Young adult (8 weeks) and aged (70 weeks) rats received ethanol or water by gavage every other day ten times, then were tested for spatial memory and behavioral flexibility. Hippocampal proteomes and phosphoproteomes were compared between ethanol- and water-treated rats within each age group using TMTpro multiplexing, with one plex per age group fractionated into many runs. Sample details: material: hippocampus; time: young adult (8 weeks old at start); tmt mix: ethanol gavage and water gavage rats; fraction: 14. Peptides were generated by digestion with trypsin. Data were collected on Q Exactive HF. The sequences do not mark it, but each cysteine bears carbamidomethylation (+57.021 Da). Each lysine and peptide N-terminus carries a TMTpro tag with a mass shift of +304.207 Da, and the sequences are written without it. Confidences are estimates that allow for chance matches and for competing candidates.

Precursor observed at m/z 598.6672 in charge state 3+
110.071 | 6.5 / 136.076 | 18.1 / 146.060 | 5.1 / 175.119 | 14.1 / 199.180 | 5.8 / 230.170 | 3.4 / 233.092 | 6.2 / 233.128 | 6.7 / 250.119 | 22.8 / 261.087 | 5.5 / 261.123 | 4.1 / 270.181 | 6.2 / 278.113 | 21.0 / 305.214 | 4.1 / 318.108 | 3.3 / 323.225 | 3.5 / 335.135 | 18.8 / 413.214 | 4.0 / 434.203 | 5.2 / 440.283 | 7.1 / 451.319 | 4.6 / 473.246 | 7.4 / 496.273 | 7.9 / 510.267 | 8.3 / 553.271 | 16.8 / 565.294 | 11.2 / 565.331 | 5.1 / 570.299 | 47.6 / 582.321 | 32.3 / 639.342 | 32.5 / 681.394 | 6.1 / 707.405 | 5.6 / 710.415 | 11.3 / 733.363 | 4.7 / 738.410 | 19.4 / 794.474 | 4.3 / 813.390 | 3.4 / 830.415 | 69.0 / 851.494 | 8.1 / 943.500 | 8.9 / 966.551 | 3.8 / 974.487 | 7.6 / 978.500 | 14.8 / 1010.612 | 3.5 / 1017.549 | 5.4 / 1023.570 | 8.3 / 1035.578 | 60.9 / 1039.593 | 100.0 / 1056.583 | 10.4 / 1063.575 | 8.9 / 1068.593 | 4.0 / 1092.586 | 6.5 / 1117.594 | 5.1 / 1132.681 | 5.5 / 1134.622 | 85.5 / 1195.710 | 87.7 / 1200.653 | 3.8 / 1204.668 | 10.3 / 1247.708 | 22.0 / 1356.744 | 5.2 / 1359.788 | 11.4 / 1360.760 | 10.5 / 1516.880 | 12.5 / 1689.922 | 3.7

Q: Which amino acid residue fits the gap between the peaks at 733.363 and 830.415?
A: The peaks are 97.052 apart, matching proline (P) with residue mass 97.053.

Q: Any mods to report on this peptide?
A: Negative.

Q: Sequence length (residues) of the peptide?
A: The peptide is 13 residues long.

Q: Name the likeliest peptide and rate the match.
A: NYGVIIPYPPSNR (prob. 99%)

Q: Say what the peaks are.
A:
830.415 → y7
570.299 → y5
639.342 → b3
582.321 → b2
738.410 → b4
136.076 → Y immonium
553.271 → y5-NH3
175.119 → y1
710.415 → a4
565.294 → b2-NH3
1056.583 → y9
943.500 → y8
851.494 → b5
473.246 → y4
270.181 → int GVI
733.363 → y6
305.214 → whole tag
813.390 → y7-NH3

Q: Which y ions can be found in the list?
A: y1, y4, y5, y6, y7, y8 and y9.

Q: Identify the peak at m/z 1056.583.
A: The signal at m/z 1056.583 is annotated y9: the last 9 residues (IIPYPPSNR), charge 1+.